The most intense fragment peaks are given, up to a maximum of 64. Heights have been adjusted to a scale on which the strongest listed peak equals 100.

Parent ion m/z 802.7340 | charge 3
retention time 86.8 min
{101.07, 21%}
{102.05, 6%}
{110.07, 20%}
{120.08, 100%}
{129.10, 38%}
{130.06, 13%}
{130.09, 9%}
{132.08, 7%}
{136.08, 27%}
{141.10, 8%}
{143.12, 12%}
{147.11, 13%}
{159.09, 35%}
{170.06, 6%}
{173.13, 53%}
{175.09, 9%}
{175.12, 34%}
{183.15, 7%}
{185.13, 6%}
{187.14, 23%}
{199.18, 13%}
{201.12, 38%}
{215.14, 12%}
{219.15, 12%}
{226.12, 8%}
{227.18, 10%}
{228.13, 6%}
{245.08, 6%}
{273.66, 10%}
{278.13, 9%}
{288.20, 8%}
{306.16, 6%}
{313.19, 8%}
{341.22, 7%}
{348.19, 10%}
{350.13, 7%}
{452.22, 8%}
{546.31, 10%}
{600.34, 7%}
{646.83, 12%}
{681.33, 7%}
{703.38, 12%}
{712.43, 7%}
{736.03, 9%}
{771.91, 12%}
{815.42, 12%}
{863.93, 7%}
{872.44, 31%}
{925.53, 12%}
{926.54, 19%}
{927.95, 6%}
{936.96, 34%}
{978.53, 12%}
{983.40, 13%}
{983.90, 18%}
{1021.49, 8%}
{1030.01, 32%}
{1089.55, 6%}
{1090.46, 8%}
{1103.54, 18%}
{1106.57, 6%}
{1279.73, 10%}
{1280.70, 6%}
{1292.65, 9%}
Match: SLFWENSHLLVNSFADNTRR (confidence 99%)
Modified residues: none | Theoretical neutral mass: 2405.1876 Da | Cleavages seen: 10 of 19 | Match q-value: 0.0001 | Taxon: Homo sapiens | Order not fixed by the main ion series: S1-L2, L10-D16, N17-R19
What each peak is: imm. E at 102.05 | imm. H at 110.07 | imm. F at 120.08 | imm. W at 159.09 | a2 at 173.13 | y1 at 175.12 | int LL-CO at 199.18 | b2 at 201.12 | int LL at 227.18 | y4 2+ at 273.66 | b3 at 348.19 | y4 at 546.31 | y11 2+ at 646.83 | y12 2+ at 703.38 | y18 3+ at 736.03 | y13 2+ at 771.91 | y14 2+ at 815.42 | y15-NH3 2+ at 863.93 | y15 2+ at 872.44 | y16-H2O 2+ at 927.95 | y16 2+ at 936.96 | y17-NH3 2+ at 1021.49 | y17 2+ at 1030.01 | y18 2+ at 1103.54 | y11 at 1292.65

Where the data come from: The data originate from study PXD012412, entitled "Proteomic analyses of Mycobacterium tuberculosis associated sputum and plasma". The study covers Mycobacterium tuberculosis and Homo sapiens. Sample conditions: extract: FASP tryptic digest. Enzyme used for proteolysis: trypsin. MS/MS on Q Exactive, fragmentation by HCD.